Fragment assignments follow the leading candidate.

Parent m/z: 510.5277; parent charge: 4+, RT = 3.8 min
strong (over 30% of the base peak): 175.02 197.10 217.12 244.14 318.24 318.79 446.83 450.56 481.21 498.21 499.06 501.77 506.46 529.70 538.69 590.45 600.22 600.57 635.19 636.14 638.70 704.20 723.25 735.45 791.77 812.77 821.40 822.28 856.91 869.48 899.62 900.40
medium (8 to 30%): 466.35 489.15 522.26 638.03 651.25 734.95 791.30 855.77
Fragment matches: y1 at 175.02, y8-H2O++ at 466.35, y4 at 498.21, y13-H2O+++ or y13-NH3+++ at 522.26, y15+++ at 600.22, y5 at 635.19, y16+++ at 638.03, y12++ at 734.95, y13++ at 791.77, y7 at 821.40, y14++ at 855.77, y15++ at 899.62
Ranked matches:
- KLSELERPHKVSHGHER (99%)
Theoretical neutral mass: 2038.0821 Da | Precursor error: -0.2 ppm | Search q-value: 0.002 | Protein: Elongin-A (ELOA, Q14241) | Residues: 135-151 | Species: Homo sapiens

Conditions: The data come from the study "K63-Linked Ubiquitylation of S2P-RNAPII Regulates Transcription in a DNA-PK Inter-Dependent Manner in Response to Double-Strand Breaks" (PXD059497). Sample from Homo sapiens. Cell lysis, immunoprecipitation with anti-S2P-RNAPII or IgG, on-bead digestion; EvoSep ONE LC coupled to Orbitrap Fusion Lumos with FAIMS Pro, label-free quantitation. Recorded for this sample: strain: U2OS; material: cell lysate immunoprecipitate; treatment: neocarzinostatin; time: 2 h; antibody: control IgG; extract: immunoprecipitation, on-bead digestion. The peptides come from proteins digested with trypsin. Precursors were fragmented using HCD; instrument: Orbitrap Fusion Lumos. Fragment tolerance: 0.5 m/z.